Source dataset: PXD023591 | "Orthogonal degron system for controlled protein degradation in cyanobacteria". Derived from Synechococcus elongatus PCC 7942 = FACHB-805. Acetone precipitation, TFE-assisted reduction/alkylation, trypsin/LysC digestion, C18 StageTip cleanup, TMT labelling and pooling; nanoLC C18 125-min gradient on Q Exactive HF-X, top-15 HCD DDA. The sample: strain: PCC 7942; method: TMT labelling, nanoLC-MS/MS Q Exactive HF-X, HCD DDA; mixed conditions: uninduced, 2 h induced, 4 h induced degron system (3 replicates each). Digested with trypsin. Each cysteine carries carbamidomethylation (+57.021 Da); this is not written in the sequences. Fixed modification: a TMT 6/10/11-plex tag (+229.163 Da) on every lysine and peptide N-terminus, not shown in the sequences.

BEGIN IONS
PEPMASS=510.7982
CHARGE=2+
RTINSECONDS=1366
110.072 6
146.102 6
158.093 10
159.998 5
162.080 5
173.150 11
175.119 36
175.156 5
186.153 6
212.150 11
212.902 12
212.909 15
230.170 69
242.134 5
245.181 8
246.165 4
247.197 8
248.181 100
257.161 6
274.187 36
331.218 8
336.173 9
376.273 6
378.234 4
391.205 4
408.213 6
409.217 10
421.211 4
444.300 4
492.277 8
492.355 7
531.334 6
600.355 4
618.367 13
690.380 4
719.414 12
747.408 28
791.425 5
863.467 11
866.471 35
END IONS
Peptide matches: {"TLSSEVR": "99%"}
Formula: C40[13C]4H78N11[15N]O15
Calculated monoisotopic mass: 1019.5814 Da
Precursor error: +0.4 ppm
Matched intensity: 43%
Cleavages seen: 6 of 6
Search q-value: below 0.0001
Neutral mass: 1019.582 Da
Annotation: y1 at 175.12; y2 at 274.19; y6 at 690.38; b1 at 331.22; b2 at 444.30; b3 at 531.33; b4 at 618.37; b5 at 747.41; y1-NH3 at 158.09; y2-NH3 at 257.16; b4-H2O at 600.36; a5 at 719.41; tag ion at 230.17